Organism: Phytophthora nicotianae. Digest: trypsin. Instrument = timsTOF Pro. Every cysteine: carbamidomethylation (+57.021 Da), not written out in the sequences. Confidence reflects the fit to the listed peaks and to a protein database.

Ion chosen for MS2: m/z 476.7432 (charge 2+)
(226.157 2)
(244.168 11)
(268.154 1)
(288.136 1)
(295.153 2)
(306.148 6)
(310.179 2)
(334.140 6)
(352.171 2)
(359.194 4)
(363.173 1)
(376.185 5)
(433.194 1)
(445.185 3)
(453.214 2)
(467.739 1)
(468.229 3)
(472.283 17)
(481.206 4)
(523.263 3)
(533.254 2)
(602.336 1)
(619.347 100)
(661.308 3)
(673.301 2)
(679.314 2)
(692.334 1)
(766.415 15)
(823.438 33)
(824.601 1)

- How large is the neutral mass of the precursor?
  Taking the proton mass 1.00728 off the m/z and then multiplying by 2 gives 951.472 Da.

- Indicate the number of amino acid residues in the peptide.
  Peptide length = 8 residues.

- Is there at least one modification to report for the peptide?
  Yes, it has acetylation on the N-terminus.

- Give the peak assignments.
  244.168 (y2), 359.194 (y3), 472.283 (y4), 619.347 (y5), 310.179 (y5^2), 766.415 (y6), 823.438 (y7), 334.140 (b3), 481.206 (b4), 226.157 (y2-H2O), 306.148 (a3), 453.214 (a4), 467.739 (precursor-H2O^2), 468.229 (precursor-NH3^2), 376.185 (int(FID))

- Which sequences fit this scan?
  (ac)-SGFFIDPK, probability 0.99